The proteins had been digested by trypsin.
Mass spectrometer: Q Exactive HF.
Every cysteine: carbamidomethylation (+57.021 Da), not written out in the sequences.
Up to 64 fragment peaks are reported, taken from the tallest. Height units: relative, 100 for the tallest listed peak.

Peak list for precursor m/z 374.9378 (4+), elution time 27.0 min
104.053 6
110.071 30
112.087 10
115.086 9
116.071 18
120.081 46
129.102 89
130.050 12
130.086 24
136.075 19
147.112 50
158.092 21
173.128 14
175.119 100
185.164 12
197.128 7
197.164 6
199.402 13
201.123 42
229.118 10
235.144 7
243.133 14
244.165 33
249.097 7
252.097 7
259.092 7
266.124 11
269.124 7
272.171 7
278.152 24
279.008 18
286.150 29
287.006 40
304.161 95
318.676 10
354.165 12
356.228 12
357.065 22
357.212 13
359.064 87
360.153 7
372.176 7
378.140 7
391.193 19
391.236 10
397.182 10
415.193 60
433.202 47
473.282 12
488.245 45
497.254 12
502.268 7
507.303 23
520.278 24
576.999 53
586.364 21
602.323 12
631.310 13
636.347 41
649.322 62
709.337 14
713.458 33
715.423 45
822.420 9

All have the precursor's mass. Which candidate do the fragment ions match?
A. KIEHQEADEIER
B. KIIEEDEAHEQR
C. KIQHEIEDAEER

Answer: C
b and y ions with a match: 4 for A, 1 for B and 7 for C.

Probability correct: 99%
Assigned peaks: 110.07 is imm(H) | 112.09 is imm(R-NH3) | 158.09 is y1-NH3 | 175.12 is y1 | 286.15 is y2-H2O | 304.16 is y2 | 318.68 is b5++ | 354.17 is int. EIE-H2O | 372.18 is int. EIE | 415.19 is y3-H2O | 433.20 is y3 | 488.25 is b8-H2O++ | 497.25 is b8++ | 507.30 is b4 | 636.35 is b5